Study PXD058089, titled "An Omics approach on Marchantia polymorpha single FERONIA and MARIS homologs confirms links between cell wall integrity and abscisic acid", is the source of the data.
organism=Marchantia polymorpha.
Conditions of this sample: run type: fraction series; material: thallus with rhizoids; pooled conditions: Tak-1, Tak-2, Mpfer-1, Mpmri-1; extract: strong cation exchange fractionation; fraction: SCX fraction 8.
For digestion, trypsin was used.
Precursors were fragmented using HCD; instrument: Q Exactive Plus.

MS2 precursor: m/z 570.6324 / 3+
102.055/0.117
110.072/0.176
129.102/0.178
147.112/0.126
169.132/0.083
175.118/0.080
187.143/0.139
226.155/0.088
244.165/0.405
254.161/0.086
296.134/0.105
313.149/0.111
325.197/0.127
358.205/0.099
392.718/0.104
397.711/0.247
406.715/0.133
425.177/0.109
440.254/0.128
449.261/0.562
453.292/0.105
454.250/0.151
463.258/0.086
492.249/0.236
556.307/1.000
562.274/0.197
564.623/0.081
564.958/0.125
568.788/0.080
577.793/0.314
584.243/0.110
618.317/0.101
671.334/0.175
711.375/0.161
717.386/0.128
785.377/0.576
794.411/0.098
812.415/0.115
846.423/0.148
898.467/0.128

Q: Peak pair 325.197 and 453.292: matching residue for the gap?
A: Subtraction gives 128.095, which matches the residue mass of lysine (K) (128.095).

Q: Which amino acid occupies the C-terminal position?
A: The residue is lysine (K).

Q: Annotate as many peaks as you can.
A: 147.112: y1, 244.165: y2, 358.205: y3, 556.307: y5, 671.334: y6, 785.377: y7, 898.467: y8, 254.161: b2, 325.197: b3, 453.292: b4, 711.375: b6, 812.415: b7, 406.715: b7++, 463.258: b8++, 577.793: b10++, 129.102: y1-H2O, 226.155: y2-H2O, 794.411: b7-H2O, 397.711: b7-H2O++, 454.250: b8-H2O++, 568.788: b10-H2O++, 564.623: precursor-H2O+++, 564.958: precursor-NH3+++, 313.149: int PTN, 102.055: imm E

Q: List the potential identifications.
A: RPAKEETINDPTNPK
Estimated probability: 0.99
Other candidates: none

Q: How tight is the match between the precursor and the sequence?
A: With a calculated m/z of 570.6321, the error comes to +0.6 ppm.

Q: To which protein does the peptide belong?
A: 4-alpha-glucanotransferase (AXG93_1175s1080, A0A176VMC8), residues 888 to 902.